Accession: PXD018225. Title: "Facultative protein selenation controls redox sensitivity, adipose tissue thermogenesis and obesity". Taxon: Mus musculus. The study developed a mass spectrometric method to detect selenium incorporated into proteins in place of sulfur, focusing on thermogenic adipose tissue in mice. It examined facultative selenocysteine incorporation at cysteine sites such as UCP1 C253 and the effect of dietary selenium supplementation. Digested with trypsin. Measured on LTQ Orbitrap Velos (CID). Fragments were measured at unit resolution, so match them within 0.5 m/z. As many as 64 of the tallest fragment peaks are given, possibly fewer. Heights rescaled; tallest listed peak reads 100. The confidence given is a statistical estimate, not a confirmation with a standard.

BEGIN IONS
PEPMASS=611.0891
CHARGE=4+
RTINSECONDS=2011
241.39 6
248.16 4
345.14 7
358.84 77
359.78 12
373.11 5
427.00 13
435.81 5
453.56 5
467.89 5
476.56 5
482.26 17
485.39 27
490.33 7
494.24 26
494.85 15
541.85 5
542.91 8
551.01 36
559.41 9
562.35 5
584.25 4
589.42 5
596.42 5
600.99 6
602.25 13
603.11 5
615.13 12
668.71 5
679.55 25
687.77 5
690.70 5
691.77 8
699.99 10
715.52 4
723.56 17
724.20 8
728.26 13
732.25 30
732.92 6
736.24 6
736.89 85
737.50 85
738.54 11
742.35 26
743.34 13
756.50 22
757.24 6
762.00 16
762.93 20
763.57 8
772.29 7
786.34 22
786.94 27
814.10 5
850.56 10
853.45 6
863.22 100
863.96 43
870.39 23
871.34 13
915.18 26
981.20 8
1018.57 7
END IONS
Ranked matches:
1. [TMT6plex]-K[TMT6plex]ASLELQEDVQEMHAVR 0.99
Modified residues: a TMT 6/10/11-plex tag on the N-terminus and a TMT 6/10/11-plex tag on K1; Mass error: +5.0 ppm; Share of listed intensity explained: 42%; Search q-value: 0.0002; From protein: 5-aminolevulinate synthase, non-specific, mitochondrial (Alas1, Q8VC19); Position in protein: 127-143; Measured neutral mass: 2440.327 Da
Peak labels: 345.14 is y3 | 435.81 is y7++ | 482.26 is y4 | 485.39 is y8++ | 494.24 is b5++ | 542.91 is y9++ | 551.01 is b6++ | 559.41 is a1 | 615.13 is b7++ | 679.55 is b8++ | 699.99 is b14+++ | 723.56 is b15+++ | 736.89 is b9++ | 742.35 is y6 | 743.34 is y6 isotope | 756.50 is b16+++ | 786.94 is b10++ | 850.56 is b11++ | 853.45 is y7-NH3 | 870.39 is y7 | 871.34 is y7 isotope | 915.18 is b12++